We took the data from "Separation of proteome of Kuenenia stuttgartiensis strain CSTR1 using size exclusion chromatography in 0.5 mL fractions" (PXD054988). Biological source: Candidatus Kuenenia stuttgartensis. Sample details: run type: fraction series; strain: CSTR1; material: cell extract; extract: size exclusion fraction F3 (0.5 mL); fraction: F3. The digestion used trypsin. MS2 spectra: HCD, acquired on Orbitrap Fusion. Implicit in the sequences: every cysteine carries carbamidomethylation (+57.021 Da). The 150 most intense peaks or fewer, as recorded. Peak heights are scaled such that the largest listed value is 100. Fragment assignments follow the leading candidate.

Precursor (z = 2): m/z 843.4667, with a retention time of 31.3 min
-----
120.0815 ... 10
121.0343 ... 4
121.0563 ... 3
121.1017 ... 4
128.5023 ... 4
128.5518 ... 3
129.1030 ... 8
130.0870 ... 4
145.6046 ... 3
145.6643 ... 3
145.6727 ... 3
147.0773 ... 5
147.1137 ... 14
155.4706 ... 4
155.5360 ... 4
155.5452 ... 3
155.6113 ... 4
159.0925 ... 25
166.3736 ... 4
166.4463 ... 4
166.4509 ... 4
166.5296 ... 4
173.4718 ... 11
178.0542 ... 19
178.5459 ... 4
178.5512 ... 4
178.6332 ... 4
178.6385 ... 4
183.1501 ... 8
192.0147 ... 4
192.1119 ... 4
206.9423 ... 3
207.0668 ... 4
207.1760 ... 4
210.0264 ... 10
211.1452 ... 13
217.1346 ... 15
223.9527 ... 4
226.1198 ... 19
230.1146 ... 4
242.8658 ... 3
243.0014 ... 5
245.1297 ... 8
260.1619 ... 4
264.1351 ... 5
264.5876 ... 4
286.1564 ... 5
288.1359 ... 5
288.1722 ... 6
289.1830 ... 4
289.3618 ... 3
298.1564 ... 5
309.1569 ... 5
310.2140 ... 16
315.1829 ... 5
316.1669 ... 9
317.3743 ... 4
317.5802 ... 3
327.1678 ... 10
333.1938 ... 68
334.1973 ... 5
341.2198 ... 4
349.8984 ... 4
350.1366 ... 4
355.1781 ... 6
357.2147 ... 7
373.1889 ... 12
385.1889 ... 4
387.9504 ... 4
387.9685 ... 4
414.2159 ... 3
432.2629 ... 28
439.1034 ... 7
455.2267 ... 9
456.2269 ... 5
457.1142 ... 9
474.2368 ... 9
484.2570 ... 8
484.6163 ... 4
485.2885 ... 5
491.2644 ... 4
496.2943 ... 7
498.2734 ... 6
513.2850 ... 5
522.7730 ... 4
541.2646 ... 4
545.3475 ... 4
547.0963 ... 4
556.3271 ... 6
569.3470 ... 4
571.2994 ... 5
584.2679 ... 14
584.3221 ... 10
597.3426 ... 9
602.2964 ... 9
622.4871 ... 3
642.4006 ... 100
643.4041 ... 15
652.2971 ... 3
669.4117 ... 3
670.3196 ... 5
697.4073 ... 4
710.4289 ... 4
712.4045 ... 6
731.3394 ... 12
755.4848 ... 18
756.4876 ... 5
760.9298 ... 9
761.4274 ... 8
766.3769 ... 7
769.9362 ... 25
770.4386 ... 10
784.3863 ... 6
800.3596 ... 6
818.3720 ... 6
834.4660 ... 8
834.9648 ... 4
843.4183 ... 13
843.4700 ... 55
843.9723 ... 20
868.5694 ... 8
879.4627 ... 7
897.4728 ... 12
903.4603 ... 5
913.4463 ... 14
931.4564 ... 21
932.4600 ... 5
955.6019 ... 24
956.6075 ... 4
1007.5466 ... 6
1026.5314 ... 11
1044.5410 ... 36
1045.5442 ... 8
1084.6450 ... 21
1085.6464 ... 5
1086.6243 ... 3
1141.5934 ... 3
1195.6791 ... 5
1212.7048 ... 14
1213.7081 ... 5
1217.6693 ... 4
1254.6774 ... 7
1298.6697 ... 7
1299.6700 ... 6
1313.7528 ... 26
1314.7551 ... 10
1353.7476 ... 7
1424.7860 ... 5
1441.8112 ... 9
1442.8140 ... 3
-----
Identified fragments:
147.1137 y1 +K
333.1938 y2 +W
432.2629 y3 +V
545.3475 y4 +I
642.4006 y5 +P
755.4848 y6 +I
868.5694 y7 +I
955.6019 y8 +S
1084.6450 y9 +E
1212.7048 y10 +Q
1313.7528 y11 +T
1441.8112 y12 +Q
769.9362 y13^2 +P
245.1297 b2 +FP
373.1889 b3 +Q
474.2368 b4 +T
602.2964 b5 +Q
731.3394 b6 +E
818.3720 b7 +S
931.4564 b8 +I
1044.5410 b9 +I
1141.5934 b10 +P
1254.6774 b11 +I
1353.7476 b12 +V
129.1030 y1-18
130.0870 y1-17
315.1829 y2-18
316.1669 y2-17
1195.6791 y10-17
1424.7860 y12-17
712.4045 y12-18^2
760.9298 y13-18^2
355.1781 b3-18
800.3596 b7-18
913.4463 b8-18
1026.5314 b9-18
217.1346 a2
903.4603 a8
834.4660 precursor-18^2
843.4700 precursor^2
183.1501 internal-IP-28
211.1452 internal-IP
226.1198 internal-PQ
230.1146 internal-QT
286.1564 internal-VW
309.1569 internal-PQT-18
310.2140 internal-PIV
327.1678 internal-PQT
455.2267 internal-PQTQ
496.2943 internal-PIVW
584.2679 internal-PQTQE
120.0815 imm F
159.0925 imm W
334.1973 y2 M+1
456.2269 internal-PQTQ M+1
643.4041 y5 M+1
756.4876 y6 M+1
761.4274 y13-18^2 M+1
770.4386 y13^2 M+1
834.9648 precursor-18^2 M+1
843.9723 precursor^2 M+1
932.4600 b8 M+1
956.6075 y8 M+1
1045.5442 b9 M+1
1085.6464 y9 M+1
1213.7081 y10 M+1
1314.7551 y11 M+1
1442.8140 y12 M+1
Best hit: FPQTQESIIPIVWK, 0.99
Modified residues: none
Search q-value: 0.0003
Protein's organism: Kuenenia stuttgartiensis
Peptide ends: one end was not made by the enzyme